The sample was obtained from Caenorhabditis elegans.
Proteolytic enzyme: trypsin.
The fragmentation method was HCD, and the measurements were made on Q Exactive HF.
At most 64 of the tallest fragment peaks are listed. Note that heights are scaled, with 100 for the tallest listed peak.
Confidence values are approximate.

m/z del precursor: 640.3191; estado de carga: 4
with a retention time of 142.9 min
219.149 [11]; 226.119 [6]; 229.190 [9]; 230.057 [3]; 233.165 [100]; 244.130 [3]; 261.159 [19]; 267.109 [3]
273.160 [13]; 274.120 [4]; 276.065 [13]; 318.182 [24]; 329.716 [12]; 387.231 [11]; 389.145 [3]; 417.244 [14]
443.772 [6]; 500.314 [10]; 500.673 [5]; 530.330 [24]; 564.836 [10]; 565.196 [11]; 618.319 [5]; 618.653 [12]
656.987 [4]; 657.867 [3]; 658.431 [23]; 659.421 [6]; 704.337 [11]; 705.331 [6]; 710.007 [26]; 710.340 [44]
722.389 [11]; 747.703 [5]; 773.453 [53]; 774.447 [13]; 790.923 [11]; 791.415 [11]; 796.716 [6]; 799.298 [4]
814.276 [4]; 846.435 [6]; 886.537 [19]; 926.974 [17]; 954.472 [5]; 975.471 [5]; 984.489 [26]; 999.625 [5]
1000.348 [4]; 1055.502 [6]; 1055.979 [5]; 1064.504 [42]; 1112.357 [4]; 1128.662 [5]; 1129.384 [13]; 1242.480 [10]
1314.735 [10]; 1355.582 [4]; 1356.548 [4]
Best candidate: GIFIC[+57.0215]DGSQHEADELIDKLIER
Est. probability: 99%
Calculated mass: 2557.2483 Da; Precursor error: -0.4 ppm; Matched intensity: 75%; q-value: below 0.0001; Organism: Caenorhabditis elegans; Neutral mass: 2557.247 Da; Stretches of unproven order: G1-I2, G7-Q9, A12-D13, I20-R22
Annotation:
| m/z | ion |
|---|---|
| 233.165 | internal-IF-CO |
| 244.130 | internal-DK |
| 261.159 | internal-IF |
| 267.109 | internal-HE |
| 276.065 | internal-C[+57.0215]D |
| 318.182 | b3 |
| 329.716 | y5(2+) |
| 387.231 | y6(2+) |
| 417.244 | y3 |
| 443.772 | y7(2+) |
| 500.314 | y8(2+) |
| 530.330 | y4 |
| 564.836 | y9(2+) |
| 618.319 | y16(3+) |
| 657.867 | y11(2+) |
| 658.431 | y5 |
| 710.007 | y18(3+) |
| 710.340 | y18(3+) 13C |
| 722.389 | y12(2+) |
| 747.703 | y19(3+) |
| 773.453 | y6 |
| 790.923 | y13(2+) |
| 796.716 | y20(3+) |
| 846.435 | y14-NH3(2+) |
| 886.537 | y7 |
| 926.974 | y16(2+) |
| 984.489 | y17(2+) |
| 999.625 | y8 |
| 1055.502 | y18-H2O(2+) |
| 1064.504 | y18(2+) |
| 1128.662 | y9 |
| 1314.735 | y11 |